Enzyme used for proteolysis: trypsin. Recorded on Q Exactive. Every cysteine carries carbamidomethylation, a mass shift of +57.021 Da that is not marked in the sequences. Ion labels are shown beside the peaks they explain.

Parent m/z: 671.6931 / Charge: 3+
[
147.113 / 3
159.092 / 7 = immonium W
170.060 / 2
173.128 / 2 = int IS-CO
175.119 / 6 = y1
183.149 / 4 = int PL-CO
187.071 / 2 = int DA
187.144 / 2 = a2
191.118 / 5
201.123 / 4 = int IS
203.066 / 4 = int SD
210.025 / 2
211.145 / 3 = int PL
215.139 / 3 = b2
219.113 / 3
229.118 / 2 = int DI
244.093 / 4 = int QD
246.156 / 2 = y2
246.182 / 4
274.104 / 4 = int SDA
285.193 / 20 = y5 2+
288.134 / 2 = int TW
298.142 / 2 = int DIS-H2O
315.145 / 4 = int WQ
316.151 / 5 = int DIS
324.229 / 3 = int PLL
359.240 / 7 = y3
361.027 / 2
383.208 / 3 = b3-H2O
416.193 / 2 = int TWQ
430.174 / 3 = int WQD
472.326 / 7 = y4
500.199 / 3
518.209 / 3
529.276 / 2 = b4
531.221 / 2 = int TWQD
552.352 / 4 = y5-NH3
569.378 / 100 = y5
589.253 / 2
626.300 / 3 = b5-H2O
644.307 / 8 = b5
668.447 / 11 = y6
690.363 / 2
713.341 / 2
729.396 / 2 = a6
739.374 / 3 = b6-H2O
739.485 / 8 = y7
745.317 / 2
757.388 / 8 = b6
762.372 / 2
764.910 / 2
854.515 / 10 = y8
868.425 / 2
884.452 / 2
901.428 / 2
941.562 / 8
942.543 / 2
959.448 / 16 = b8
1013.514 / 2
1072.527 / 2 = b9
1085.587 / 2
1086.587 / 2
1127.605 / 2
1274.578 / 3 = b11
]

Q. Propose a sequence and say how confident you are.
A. LTWQDISDLSDAVPLLAR, probability 99%

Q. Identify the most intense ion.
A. The ion observed at m/z 569.378 is y5. It represents the last 5 residues (PLLAR), charge 1+.